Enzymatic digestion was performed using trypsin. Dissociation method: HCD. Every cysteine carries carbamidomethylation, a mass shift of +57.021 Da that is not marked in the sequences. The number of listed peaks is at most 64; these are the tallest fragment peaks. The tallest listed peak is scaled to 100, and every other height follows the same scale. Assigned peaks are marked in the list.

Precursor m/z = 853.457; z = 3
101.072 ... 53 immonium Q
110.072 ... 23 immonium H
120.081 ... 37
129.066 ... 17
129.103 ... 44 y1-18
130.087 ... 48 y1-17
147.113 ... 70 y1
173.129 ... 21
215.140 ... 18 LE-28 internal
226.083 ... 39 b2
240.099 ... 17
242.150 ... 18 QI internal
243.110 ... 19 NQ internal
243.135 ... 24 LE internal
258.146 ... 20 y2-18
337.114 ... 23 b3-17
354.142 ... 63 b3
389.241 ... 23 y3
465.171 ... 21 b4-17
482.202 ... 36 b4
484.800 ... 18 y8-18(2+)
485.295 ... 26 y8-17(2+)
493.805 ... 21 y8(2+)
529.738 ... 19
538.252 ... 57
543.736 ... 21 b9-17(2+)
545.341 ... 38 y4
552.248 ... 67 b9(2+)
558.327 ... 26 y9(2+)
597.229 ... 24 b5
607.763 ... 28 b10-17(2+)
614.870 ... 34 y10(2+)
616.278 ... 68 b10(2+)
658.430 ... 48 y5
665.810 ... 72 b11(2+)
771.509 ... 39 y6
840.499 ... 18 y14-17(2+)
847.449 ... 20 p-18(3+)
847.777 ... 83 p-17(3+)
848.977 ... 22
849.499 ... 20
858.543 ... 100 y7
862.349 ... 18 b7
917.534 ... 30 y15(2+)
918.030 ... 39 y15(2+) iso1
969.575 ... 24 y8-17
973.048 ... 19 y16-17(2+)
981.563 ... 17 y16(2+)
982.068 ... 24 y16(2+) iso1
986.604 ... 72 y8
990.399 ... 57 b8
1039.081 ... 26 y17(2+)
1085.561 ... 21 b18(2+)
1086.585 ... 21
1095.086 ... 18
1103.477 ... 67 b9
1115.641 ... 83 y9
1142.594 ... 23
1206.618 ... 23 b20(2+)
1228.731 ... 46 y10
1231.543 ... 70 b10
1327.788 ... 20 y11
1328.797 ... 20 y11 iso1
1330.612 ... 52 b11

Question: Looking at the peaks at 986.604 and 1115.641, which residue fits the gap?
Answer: Measured gap 129.037 versus residue mass 129.043: a match to glutamate (E).

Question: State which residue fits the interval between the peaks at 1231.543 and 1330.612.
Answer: gap=99.069; residue=valine (V); residue mass=99.068

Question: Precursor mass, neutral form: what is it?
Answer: It comes to 2557.349 Da, via (m/z − 1.00728) × 3.

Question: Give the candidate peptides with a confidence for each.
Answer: [Gln->pyro-Glu]-QNQQDQHQIQVLEQSILRLEK - confident, 99%